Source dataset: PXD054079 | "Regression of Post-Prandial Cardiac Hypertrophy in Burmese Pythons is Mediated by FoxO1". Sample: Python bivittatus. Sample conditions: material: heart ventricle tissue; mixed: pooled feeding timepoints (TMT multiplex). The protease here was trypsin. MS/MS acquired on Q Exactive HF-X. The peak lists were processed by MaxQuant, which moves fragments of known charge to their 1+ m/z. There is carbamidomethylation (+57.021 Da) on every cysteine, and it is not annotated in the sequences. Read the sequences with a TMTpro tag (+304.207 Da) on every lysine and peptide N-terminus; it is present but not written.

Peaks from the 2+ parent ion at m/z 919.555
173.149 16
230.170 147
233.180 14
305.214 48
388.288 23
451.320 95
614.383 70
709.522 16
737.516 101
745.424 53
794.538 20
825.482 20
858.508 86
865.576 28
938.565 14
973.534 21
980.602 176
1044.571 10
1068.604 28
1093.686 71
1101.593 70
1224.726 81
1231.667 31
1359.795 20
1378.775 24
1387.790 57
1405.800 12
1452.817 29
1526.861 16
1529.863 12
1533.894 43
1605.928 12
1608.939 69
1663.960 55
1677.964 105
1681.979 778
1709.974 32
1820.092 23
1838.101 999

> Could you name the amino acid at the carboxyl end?
Lysine, i.e. K.

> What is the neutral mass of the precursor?
A neutral mass of 1837.095 Da follows from (m/z − 1.00728) × 2.

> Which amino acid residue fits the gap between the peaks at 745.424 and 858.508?
It works out to 113.084, which fits leucine or isoleucine (L/I) (residue mass 113.084).

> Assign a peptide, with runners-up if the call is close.
* KGADIMYK: secure

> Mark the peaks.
{"cleaved tag": 305.21, "y1": 451.32, "y2": 614.38, "a1": 709.52, "b1": 737.52, "y3": 745.42, "b2": 794.54, "y4": 858.51, "b3": 865.58, "y5": 973.53, "b4": 980.60, "y6": 1044.57, "b5": 1093.69, "y7": 1101.59, "b6": 1224.73, "a7": 1359.80, "b7": 1387.79, "p": 1838.10}

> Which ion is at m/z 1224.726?
Ion b6 is the peak at m/z 1224.726: the first 6 residues (KGADIM), charge 1+.

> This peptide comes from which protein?
ADP/ATP translocase (SLC25A4, A0A9F2KVX0), residues 245 to 252.

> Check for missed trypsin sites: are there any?
Missed cleavages: 1; C-terminal to K1.